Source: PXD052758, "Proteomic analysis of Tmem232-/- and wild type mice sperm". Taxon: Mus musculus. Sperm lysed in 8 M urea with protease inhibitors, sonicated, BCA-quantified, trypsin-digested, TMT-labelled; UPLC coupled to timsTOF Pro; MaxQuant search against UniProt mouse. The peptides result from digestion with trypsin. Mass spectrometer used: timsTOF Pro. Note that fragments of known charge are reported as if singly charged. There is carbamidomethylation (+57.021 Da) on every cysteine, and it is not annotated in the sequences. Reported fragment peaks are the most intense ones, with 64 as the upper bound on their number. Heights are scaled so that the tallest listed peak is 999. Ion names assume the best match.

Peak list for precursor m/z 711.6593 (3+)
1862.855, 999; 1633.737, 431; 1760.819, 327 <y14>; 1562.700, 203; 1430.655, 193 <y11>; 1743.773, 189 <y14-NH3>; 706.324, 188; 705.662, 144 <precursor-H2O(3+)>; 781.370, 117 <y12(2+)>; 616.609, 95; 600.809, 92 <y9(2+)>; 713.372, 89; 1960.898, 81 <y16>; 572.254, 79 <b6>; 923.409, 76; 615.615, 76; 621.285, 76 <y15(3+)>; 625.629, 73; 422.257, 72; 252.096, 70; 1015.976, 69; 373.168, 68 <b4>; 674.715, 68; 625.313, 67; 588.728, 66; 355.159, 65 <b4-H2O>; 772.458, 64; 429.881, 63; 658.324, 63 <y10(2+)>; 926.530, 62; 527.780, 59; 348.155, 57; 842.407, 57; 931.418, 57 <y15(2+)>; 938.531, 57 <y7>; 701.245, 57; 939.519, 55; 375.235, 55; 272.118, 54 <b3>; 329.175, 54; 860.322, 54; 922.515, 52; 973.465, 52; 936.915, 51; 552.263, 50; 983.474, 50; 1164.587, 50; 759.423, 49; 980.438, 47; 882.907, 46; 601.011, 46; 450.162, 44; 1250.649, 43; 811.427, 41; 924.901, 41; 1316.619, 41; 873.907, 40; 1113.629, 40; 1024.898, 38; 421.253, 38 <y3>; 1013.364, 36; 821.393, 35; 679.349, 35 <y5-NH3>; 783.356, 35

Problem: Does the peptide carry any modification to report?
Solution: The answer is no.

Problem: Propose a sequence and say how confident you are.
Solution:
1. DGVTQAMDDFDKNQFVFR - near certain, 99%